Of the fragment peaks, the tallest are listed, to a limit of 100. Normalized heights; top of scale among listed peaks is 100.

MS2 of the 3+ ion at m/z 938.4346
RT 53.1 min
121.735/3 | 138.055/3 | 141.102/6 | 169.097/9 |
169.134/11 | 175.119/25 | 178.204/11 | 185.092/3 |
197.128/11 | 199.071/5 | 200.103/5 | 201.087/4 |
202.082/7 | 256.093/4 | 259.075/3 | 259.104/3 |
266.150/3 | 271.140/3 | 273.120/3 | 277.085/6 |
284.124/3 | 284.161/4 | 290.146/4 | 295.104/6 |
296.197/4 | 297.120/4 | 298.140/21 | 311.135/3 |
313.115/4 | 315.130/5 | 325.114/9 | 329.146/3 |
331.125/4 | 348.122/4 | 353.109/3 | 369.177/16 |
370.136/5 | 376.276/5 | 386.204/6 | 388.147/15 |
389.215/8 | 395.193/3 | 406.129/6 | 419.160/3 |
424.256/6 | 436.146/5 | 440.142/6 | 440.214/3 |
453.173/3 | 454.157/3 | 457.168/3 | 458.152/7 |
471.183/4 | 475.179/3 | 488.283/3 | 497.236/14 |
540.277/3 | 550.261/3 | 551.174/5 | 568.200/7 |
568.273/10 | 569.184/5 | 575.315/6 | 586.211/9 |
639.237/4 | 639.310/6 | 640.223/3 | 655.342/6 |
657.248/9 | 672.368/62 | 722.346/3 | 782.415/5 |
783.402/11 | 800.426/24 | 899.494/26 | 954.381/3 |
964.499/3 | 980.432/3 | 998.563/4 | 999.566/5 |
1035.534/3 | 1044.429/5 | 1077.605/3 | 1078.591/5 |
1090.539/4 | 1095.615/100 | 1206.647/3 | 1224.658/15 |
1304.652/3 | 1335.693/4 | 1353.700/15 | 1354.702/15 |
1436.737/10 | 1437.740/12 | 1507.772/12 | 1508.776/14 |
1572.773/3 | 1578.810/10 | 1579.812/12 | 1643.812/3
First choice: (+42.01)-SSNGTDAPAEAQAAM(+15.99)EEPVVQPSVVDR
Probability: 99%
Modified residues: acetylation on the N-terminus and oxidation on M15 | Molecular formula: C115H185N33O47S | Calculated mass: 2812.2821 Da | Precursor mass error: -0.1 ppm | Bond coverage: 14 of 26 | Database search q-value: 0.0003 | Neutral mass: 2812.282 Da | Order not shown by the fragments: S1-N3, T5-M15
Labelled peaks: 175.12: y1, 290.15: y2, 389.22: y3, 488.28: y4, 575.32: y5, 672.37: y6, 800.43: y7, 899.49: y8, 998.56: y9, 1095.62: y10, 1224.66: y11, 1353.70: y12, 331.13: b3, 388.15: b4, 273.12: y2-NH3, 655.34: y6-NH3, 782.42: y7-H2O, 783.40: y7-NH3, 1077.61: y10-H2O, 1078.59: y10-NH3, 1206.65: y11-H2O, 1335.69: y12-H2O, 1436.74: y13-CH4SO, 1507.77: y14-CH4SO, 1578.81: y15-CH4SO, 199.07: b2-H2O, 313.12: b3-H2O, 370.14: b4-H2O, 471.18: b5-H2O, 586.21: b6-H2O, 657.25: b7-H2O, 954.38: b10-H2O, 141.10: int. AP-CO, 169.10: int. AP, 169.13: int. PV-CO, 185.09: int. PS, 197.13: int. PV, 200.10: int. AQ, 201.09: int. AE, 202.08: int. SN, 259.08: int. M(+15.99)E-H2O, 259.10: int. SNG, 266.15: int. PSV-H2O, 271.14: int. AQA, 277.09: int. M(+15.99)E, 284.12: int. DAP, 284.16: int. PSV, 296.20: int. PVV, 298.14: int. PAE, 311.14: int. EAQ-H2O, 329.15: int. EAQ, 348.12: int. AM(+15.99)E, 369.18: int. APAE, 406.13: int. M(+15.99)EE, 419.16: int. AAM(+15.99)E, 424.26: int. PVVQ, 497.24: int. PAEAQ, 568.27: int. PAEAQA, 1354.70: y12 13C, 1437.74: y13-CH4SO 13C, 1508.78: y14-CH4SO 13C, 1579.81: y15-CH4SO 13C

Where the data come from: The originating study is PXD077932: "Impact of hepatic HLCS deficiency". organism=Mus musculus. Proteolysis: trypsin. Instrument and fragmentation method: Orbitrap Fusion Lumos, HCD.